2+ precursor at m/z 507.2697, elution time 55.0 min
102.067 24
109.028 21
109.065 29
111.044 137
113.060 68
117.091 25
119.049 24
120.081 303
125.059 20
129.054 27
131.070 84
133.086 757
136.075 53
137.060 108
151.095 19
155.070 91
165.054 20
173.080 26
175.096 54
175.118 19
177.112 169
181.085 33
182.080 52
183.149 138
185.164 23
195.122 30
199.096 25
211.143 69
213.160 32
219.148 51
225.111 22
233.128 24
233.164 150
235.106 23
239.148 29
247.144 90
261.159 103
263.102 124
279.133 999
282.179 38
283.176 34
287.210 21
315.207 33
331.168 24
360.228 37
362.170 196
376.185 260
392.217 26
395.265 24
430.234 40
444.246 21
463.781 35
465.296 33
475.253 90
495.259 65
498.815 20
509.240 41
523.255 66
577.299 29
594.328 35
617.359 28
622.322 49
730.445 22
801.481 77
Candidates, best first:
#1 FLDFVLPY - firm
PTMs: none; Chemical formula: C53H72N8O12; Theoretical neutral mass: 1012.5270 Da; Share of listed intensity explained: 46%; Observed mass: 1012.525 Da
Assignments: y1 (182.080), y2 (279.133), y3 (392.217), b2 (261.159), b3 (376.185), b4 (523.255), b5 (622.322), a2 (233.164), a4 (495.259), a5 (594.328), int(FVL) (360.228), int(DFV) (362.170), int(LDFV) (475.253), immonium F (120.081), immonium Y (136.075)

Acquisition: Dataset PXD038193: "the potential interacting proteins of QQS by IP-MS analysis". The sample is from Arabidopsis thaliana. Conditions of this sample: material: anthers; time: flower stage 12-15; genotype: wild type; extract: anti-FLAG immunoprecipitation. Proteins were subjected to digestion with trypsin. Instrument used: LTQ. Fragmentation used: HCD.